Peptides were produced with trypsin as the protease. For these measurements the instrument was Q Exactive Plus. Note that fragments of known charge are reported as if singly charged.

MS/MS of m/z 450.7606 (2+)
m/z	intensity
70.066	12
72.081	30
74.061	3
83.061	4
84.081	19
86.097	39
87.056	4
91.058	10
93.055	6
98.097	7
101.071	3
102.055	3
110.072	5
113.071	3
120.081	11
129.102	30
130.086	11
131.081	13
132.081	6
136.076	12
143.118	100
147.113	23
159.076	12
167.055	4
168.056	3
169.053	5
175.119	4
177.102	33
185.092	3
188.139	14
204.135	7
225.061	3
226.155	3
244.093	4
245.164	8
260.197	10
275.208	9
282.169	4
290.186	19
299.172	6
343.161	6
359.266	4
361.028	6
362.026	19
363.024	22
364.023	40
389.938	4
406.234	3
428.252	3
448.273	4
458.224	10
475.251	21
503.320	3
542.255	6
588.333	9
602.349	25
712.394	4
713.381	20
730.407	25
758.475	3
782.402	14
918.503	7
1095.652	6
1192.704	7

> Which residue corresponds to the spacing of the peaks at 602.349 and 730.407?
Observed difference: 128.058. Matching residue: glutamine (Q). Residue mass: 128.059.

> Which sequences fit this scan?
[+57.0215]-LQNEVLK
Probability: 0.90

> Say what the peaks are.
147.11 -> y1, 260.20 -> y2, 359.27 -> y3, 602.35 -> y5, 730.41 -> y6, 299.17 -> b2, 542.26 -> b4, 129.10 -> y1-H2O, 130.09 -> y1-NH3, 712.39 -> y6-H2O, 713.38 -> y6-NH3, 143.12 -> a1, 343.16 -> internal NEV, 72.08 -> immonium V, 84.08 -> immonium K-NH3, 86.10 -> immonium L/I, 87.06 -> immonium N, 101.07 -> immonium Q, 102.06 -> immonium E

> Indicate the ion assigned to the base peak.
The peak at m/z 143.118 is the ion a1, which here means the first residue (L), charge 1+, minus CO.

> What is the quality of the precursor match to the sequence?
The deviation from the calculated m/z of 450.7611 is -1.1 ppm.

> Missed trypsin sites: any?
No missed cleavages.